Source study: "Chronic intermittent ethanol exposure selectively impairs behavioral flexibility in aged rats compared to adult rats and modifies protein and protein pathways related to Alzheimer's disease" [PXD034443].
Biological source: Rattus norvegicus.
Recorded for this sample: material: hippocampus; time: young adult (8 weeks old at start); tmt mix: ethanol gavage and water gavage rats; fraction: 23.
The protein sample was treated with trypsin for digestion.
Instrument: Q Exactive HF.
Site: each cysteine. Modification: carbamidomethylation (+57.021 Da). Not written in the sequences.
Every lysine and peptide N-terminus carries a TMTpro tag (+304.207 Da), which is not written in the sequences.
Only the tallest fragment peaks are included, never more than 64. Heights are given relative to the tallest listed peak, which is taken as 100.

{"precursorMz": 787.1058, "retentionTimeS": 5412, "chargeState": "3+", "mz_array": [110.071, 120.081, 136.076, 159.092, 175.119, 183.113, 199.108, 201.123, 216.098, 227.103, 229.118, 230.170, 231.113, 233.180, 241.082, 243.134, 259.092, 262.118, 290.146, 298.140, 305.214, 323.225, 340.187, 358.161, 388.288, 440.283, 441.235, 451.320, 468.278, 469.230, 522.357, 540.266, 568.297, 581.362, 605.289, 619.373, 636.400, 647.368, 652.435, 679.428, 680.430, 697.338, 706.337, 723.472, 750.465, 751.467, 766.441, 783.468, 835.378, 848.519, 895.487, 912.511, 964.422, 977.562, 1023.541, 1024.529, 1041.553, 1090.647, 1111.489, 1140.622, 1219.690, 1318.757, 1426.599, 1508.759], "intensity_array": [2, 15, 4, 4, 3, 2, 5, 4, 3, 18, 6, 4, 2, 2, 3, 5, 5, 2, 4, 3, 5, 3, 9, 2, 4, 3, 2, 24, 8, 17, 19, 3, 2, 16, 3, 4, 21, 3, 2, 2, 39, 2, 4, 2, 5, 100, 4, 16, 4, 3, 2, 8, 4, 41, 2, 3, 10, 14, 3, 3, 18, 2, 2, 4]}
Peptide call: YLVAPELEVEEFNAK
Probability correct: 0.99
Theoretical neutral mass: 2358.2968 Da | Precursor error: -0.5 ppm | Share of listed intensity explained: 87% | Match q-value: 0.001
Interpreted peaks:
| m/z | ion |
|---|---|
| 751.467 | b4+ |
| 977.562 | b6+ |
| 680.430 | b3+ |
| 451.320 | y1+ |
| 636.400 | y3+ |
| 522.357 | y2+ |
| 1219.690 | b8+ |
| 227.103 | internal-PE |
| 469.230 | internal-PELE |
| 581.362 | b2+ |
| 783.468 | y4+ |
| 120.081 | imm(F) |
| 1090.647 | b7+ |
| 1041.553 | y6+ |
| 340.187 | internal-PEL |
| 468.278 | b1+ |
| 912.511 | y5+ |
| 229.118 | internal-EV |
| 243.134 | internal-EL |
| 305.214 | tag ion |
| 259.092 | internal-EE |
| 199.108 | internal-PE-CO |
| 136.076 | imm(Y) |
| 619.373 | y3-NH3+ |
| 766.441 | y4-NH3+ |
| 201.123 | internal-EV-CO |
| 440.283 | a1+ |
| 298.140 | internal-APE |
| 1024.529 | y6-NH3+ |
| 848.519 | b5+ |
| 241.082 | internal-EE-H2O |
| 1140.622 | y7+ |
| 895.487 | y5-NH3+ |
| 652.435 | a3+ |
| 1318.757 | b9+ |
| 723.472 | a4+ |
| 262.118 | internal-FN |
| 568.297 | internal-PELEV |
| 1023.541 | y6-H2O+ |
| 358.161 | internal-EVE |
| 697.338 | internal-PELEVE |